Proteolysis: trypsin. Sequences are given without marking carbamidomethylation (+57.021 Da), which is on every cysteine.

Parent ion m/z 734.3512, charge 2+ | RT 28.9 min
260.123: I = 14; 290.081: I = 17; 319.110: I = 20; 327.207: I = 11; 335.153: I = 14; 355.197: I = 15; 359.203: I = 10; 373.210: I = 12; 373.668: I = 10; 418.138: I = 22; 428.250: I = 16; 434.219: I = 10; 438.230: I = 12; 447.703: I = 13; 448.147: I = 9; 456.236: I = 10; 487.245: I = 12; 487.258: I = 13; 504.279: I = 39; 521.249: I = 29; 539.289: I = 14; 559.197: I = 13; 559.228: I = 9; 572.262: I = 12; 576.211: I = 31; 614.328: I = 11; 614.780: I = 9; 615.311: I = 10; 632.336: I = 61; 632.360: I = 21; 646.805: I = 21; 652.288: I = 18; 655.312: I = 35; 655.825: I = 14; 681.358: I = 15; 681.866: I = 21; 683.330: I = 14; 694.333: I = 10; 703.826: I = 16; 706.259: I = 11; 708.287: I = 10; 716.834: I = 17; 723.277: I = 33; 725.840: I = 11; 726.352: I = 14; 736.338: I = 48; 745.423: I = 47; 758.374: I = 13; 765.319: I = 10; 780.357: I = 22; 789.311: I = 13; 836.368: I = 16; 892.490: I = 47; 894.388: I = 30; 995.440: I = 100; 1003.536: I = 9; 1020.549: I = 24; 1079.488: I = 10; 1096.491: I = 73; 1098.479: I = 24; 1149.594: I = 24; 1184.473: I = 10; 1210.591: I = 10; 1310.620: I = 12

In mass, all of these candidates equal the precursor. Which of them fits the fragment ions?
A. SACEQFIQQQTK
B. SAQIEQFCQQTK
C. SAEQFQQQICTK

Best fit: A

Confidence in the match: 99%
Fragment assignments: y4 504.279; y5 632.336; y6 745.423; y6++ 373.210; y7 892.490; y8 1020.549; y9 1149.594; y10++ 655.312; b3 319.110; b4 448.147; b5 576.211; b6 723.277; b7 836.368; y5-H2O 614.328; y5-NH3 615.311; y7-NH3++ 438.230; y10-NH3++ 646.805; b6-NH3 706.259; p-NH3++ 725.840; int(CEQ) 418.138
Apparently also in the isolation window: TGTLTTNQMSVCR [z=2] - b3 260.123; y2 335.153; y3 434.219; y4 521.249; y5 652.288; y7 894.388; y8 995.440; y9 1096.491; y11 1310.620